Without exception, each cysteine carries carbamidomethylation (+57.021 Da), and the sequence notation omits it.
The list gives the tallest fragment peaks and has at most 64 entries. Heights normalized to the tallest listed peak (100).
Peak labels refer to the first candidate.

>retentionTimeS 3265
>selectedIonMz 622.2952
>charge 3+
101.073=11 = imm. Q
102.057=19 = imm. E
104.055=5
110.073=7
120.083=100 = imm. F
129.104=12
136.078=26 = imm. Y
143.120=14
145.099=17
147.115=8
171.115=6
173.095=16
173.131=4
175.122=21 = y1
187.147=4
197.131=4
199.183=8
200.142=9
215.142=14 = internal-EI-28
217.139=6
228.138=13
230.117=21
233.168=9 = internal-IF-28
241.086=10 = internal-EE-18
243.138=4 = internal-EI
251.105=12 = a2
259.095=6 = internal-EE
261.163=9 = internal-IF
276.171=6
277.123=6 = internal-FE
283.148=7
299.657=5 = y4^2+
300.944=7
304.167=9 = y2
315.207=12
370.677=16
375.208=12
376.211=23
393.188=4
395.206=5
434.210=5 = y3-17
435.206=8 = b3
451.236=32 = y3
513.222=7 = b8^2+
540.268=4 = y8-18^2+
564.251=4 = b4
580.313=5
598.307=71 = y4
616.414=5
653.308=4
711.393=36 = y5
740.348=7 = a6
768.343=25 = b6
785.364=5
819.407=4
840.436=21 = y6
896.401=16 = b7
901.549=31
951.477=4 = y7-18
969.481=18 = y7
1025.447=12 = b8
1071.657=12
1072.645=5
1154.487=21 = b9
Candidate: DYREGFQEEIFFER
ID confidence: 99%
Backbone bonds with an ion: 10 of 13; Protein match: DUF1027 domain-containing protein (BTBSAS_10106, A0A1D2LL36); Residues: 14-27

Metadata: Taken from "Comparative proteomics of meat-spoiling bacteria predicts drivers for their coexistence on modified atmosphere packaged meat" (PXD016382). Experimental condition: material: bacterial cells; medium: meat simulation medium; time: exponential growth phase. Digestion: trypsin. For these measurements the instrument was Q Exactive HF-X and fragmentation was done by HCD.